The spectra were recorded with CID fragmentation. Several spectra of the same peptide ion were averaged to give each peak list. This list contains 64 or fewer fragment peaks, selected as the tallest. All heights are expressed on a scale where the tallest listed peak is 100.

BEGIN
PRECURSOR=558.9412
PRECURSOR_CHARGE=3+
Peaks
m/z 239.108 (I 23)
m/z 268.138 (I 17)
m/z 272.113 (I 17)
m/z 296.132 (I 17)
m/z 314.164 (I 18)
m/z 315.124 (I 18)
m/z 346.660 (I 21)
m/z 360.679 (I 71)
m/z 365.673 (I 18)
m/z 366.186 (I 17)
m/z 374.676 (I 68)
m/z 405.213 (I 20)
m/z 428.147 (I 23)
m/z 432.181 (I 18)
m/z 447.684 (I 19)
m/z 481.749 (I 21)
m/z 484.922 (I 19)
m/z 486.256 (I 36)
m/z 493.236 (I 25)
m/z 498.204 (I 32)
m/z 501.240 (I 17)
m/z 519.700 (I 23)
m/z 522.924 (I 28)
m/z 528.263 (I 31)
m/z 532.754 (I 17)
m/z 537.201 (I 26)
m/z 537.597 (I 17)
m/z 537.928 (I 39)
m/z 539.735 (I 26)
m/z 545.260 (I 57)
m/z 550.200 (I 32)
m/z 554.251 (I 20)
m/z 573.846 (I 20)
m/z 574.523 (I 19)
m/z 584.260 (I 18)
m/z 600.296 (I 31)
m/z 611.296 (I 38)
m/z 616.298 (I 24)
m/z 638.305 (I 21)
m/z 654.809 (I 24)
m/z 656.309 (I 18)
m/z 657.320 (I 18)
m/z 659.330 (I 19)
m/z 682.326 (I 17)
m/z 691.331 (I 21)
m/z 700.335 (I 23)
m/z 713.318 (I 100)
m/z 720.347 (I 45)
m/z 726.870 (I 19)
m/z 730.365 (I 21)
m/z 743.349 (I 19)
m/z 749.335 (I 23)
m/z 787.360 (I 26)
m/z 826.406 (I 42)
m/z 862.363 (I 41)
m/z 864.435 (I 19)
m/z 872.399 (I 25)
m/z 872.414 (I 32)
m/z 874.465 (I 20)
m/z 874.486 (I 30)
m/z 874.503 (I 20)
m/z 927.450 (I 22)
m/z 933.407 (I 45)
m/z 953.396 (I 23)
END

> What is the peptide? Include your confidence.
1) TGHAMLHTLYGQAM[+15.9949]K [99%]

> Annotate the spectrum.
- 268.138: a_3
- 296.132: b_3
- 365.673: b_7-H2O^2+
- 374.676: b_7^2+
- 481.749: b_9^2+
- 486.256: y_5-CH4SO
- 493.236: y_4
- 498.204: b_5
- 532.754: y_9^2+
- 537.597: precursor-CH4SO^3+
- 611.296: b_6
- 654.809: y_11^2+
- 682.326: b_13-H2O^2+
- 691.331: b_13^2+
- 713.318: y_6
- 787.360: y_14^2+
- 826.406: y_7
- 927.450: y_8

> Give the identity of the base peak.
Peak at m/z 713.318, assigned y_6: the last 6 residues (YGQAMK), charge 1+.

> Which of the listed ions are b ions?
b3, b5, b6, b7, b9 and b13.

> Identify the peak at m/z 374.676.
The ion at m/z 374.676 is b_7^2+, corresponding to the first 7 residues (TGHAMLH), charge 2+.